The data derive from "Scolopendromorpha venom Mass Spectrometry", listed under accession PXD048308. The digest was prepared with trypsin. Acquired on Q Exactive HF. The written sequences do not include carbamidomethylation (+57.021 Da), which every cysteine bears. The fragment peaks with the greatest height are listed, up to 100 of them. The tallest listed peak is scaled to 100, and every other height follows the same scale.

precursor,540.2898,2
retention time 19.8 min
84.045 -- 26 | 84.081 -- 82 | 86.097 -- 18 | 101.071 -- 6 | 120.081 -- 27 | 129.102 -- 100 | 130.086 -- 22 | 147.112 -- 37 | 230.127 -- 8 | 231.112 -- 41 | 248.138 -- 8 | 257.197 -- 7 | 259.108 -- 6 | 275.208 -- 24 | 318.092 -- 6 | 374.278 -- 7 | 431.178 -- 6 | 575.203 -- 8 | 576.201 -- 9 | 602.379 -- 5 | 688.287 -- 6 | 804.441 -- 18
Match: QFSDDIVKK (confidence 99%)
Mods: none | Formula: C48H78N12O16 | Calculated monoisotopic mass: 1078.5659 Da | Precursor error: -0.8 ppm | Share of listed intensity explained: 90% | Bonds covered: 5 of 8 | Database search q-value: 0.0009
Labelled peaks:
84.05: immonium Q-NH3
84.08: immonium K-NH3
86.10: immonium L/I
101.07: a1
120.08: immonium F
129.10: y1-H2O
130.09: y1-NH3
147.11: y1
248.14: a2
257.20: y2-H2O
259.11: b2-NH3
275.21: y2
318.09: int. SDD
374.28: y3
431.18: int. SDDI
575.20: b5-H2O
576.20: b5-NH3
602.38: y5
688.29: b6-H2O
804.44: y7